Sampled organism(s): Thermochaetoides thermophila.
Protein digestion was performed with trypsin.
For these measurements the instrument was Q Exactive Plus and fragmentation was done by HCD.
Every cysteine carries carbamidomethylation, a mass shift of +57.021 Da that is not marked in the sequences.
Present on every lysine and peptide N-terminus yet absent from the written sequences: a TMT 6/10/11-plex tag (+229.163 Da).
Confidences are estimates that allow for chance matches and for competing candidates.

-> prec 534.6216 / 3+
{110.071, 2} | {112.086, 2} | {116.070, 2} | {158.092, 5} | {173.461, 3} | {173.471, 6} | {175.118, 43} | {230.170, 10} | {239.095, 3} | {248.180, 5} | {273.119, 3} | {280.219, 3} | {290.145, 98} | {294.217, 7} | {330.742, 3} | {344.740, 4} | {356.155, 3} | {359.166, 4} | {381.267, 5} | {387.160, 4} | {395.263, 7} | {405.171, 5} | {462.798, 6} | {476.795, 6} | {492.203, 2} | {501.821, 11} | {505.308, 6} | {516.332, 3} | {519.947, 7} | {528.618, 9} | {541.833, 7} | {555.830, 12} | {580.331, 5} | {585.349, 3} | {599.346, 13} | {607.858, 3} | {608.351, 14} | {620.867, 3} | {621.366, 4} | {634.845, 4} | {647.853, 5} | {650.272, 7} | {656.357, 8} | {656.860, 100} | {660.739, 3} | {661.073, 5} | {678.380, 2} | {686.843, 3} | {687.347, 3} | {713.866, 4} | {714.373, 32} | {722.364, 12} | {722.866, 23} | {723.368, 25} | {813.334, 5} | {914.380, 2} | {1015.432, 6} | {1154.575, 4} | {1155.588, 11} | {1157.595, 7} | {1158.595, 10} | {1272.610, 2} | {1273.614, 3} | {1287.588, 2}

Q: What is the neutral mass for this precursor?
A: Multiplying (m/z − 1.00728) by 3 gives a neutral mass of 1600.843 Da.

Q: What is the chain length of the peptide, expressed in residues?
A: Residues: 10.

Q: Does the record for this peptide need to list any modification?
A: Yes, it has deamidation on N8.

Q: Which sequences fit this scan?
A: KTTYGTSN[Deamidated]DR, probability 99%

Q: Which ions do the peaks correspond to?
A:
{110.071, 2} n/a | {112.086, 2} immonium R-17 | {116.070, 2} n/a | {158.092, 5} y1-17 | {173.461, 3} n/a | {173.471, 6} n/a | {175.118, 43} y1 | {230.170, 10} cleaved tag | {239.095, 3} n/a | {248.180, 5} n/a | {273.119, 3} y2-17 | {280.219, 3} n/a | {290.145, 98} y2 | {294.217, 7} b1^2 | {330.742, 3} n/a | {344.740, 4} b2^2 | {356.155, 3} n/a | {359.166, 4} n/a | {381.267, 5} n/a | {387.160, 4} y3-18 | {395.263, 7} b3^2 | {405.171, 5} y3 | {462.798, 6} n/a | {476.795, 6} b4^2 | {492.203, 2} y4 | {501.821, 11} n/a | {505.308, 6} b5^2 | {516.332, 3} n/a | {519.947, 7} n/a | {528.618, 9} p-18^3 | {541.833, 7} n/a | {555.830, 12} b6^2 | {580.331, 5} n/a | {585.349, 3} n/a | {599.346, 13} b7^2 | {607.858, 3} n/a | {608.351, 14} n/a | {620.867, 3} n/a | {621.366, 4} n/a | {634.845, 4} n/a | {647.853, 5} b8-18^2 | {650.272, 7} y6 | {656.357, 8} n/a | {656.860, 100} b8^2 | {660.739, 3} n/a | {661.073, 5} n/a | {678.380, 2} n/a | {686.843, 3} n/a | {687.347, 3} n/a | {713.866, 4} n/a | {714.373, 32} b9^2 | {722.364, 12} n/a | {722.866, 23} n/a | {723.368, 25} n/a | {813.334, 5} y7 | {914.380, 2} y8 | {1015.432, 6} y9 | {1154.575, 4} n/a | {1155.588, 11} n/a | {1157.595, 7} n/a | {1158.595, 10} n/a | {1272.610, 2} n/a | {1273.614, 3} n/a | {1287.588, 2} n/a

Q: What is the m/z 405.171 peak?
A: The peak at m/z 405.171 is assigned to y3, which represents the last 3 residues (NDR), charge 1+.

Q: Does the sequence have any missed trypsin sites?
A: The sequence shows 1: after K1.

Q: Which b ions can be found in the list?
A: b1, b2, b3, b4, b5, b6, b7, b8 and b9.